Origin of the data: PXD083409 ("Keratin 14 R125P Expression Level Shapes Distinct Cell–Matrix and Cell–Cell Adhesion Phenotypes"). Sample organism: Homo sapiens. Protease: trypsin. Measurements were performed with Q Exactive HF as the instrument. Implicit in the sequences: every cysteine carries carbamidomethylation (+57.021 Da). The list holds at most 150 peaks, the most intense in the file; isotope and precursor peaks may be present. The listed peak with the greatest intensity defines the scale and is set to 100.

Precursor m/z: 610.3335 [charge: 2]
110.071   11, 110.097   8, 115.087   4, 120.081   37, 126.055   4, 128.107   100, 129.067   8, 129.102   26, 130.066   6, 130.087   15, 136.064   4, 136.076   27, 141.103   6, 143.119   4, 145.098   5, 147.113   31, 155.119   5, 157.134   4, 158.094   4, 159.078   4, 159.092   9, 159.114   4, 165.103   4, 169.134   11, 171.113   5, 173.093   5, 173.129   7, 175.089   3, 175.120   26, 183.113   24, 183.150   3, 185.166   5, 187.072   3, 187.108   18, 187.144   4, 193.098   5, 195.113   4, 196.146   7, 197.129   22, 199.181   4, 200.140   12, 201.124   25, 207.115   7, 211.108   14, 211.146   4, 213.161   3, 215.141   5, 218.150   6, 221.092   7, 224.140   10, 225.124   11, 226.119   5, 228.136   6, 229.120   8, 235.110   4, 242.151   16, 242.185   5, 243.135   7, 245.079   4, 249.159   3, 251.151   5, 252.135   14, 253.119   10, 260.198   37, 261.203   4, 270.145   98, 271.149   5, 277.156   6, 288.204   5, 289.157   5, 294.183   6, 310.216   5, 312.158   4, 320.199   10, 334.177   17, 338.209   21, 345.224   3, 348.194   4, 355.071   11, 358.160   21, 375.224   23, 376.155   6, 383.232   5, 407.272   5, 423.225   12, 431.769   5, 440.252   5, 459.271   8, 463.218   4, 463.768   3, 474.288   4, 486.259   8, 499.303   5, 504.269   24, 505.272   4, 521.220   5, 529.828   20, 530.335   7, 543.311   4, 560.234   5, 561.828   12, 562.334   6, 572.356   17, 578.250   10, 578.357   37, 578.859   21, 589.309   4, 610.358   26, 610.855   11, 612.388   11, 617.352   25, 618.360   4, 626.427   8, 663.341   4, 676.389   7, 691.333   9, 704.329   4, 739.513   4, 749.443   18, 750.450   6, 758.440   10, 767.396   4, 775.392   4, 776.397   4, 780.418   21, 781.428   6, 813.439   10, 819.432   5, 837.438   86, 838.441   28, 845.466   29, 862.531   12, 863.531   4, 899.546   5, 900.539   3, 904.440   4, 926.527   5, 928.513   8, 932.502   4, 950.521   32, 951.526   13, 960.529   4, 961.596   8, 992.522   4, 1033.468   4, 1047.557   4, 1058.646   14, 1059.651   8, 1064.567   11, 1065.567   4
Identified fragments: 128.107 a1, 129.102 y1-H2O, 130.087 y1-NH3, 136.076 Y immonium, 143.119 IG-CO internal, 147.113 y1, 171.113 IG internal, 193.098 GY-CO internal, 200.140 NI-CO internal, 201.124 DL-CO internal, 215.141 IE-CO internal, 221.092 GY internal, 225.124 IE-H2O internal, 228.136 NI internal, 229.120 DL internal, 242.151 a2, 242.185 y2-H2O, 243.135 IE internal, 245.079 ED internal, 249.159 YI-CO internal, 252.135 b2-H2O, 253.119 b2-NH3, 260.198 y2, 261.203 y2 isotope, 270.145 b2, 271.149 b2 isotope, 277.156 YI internal, 334.177 IGY internal, 358.160 IED internal, 375.224 y3, 383.232 b3, 423.225 b4-NH3, 440.252 b4, 463.218 GYIE internal, 486.259 y4-H2O, 504.269 y4, 505.272 y4 isotope, 617.352 y5, 618.360 y5 isotope, 780.418 y6, 781.428 y6 isotope, 819.432 y7-H2O, 837.438 y7, 838.441 y7 isotope, 950.521 y8, 951.526 y8 isotope, 1064.567 y9, 1065.567 y9 isotope
Best candidate: [+42.0106]-LNIGYIEDLK
Estimated confidence: 85%
Elemental formula: C56H90N12O18 | Calculated mass: 1218.6496 Da | Precursor error: +2.3 ppm | Explained intensity: 50% | Backbone bonds with an ion: 9 of 9 | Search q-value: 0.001 | Protein match: Plasminogen activator inhibitor 2 (SERPINB2, P05120) | Organism: Homo sapiens